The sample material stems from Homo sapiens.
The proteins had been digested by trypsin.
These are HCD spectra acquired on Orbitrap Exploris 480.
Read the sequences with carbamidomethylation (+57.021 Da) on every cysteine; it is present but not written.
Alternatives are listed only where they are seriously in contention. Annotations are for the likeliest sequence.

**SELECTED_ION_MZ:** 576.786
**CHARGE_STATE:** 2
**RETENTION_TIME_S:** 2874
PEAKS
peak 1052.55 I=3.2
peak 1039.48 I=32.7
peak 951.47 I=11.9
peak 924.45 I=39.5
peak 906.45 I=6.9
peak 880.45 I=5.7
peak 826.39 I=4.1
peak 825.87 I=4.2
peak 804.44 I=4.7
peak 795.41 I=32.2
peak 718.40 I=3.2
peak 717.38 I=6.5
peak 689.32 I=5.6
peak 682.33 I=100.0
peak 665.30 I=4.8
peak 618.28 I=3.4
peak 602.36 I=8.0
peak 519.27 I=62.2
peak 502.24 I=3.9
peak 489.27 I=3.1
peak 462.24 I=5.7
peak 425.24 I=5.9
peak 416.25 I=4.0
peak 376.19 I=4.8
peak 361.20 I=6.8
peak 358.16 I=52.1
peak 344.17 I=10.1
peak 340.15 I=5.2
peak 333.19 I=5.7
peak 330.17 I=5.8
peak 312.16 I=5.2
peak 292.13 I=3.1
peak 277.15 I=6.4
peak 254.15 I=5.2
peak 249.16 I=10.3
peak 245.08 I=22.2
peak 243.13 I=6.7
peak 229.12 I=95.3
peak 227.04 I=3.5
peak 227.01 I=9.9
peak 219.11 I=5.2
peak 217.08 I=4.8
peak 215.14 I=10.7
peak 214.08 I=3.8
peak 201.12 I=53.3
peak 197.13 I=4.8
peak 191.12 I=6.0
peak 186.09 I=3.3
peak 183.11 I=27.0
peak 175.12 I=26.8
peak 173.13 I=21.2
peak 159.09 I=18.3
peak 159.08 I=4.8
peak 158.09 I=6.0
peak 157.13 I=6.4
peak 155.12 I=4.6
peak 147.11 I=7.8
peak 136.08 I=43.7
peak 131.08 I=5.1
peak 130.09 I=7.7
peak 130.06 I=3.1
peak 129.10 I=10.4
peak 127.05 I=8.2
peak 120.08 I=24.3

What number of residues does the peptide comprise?
9 amino acid residues.

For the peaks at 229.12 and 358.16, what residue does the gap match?
A gap of 129.04 fits glutamate (E), residue mass 129.04.

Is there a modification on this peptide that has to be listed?
No, nothing to report.

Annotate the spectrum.
131.08 [GT-CO internal] | 136.08 [Y immonium] | 158.09 [y1-NH3] | 159.08 [GT internal] | 159.09 [W immonium] | 175.12 [y1] | 201.12 [a2] | 215.14 [EL-CO internal] | 217.08 [DE-CO internal] | 229.12 [b2] | 243.13 [EL internal] | 245.08 [DE internal] | 249.16 [LY-CO internal] | 277.15 [LY internal] | 330.17 [a3] | 340.15 [b3-H2O] | 344.17 [y2-NH3] | 358.16 [b3] | 361.20 [y2] | 462.24 [y3] | 502.24 [y4-NH3] | 519.27 [y4] | 665.30 [y5-NH3] | 682.33 [y5] | 795.41 [y6] | 906.45 [y7-H2O] | 924.45 [y7] | 1039.48 [y8]

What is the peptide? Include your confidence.
1) LDELYGTWR [confident]

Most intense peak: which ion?
The ion y5 gives the peak at m/z 682.33; it corresponds to the last 5 residues (YGTWR), charge 1+.

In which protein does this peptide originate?
Large ribosomal subunit protein uL4 (RPL4, P36578), residues 260 to 268.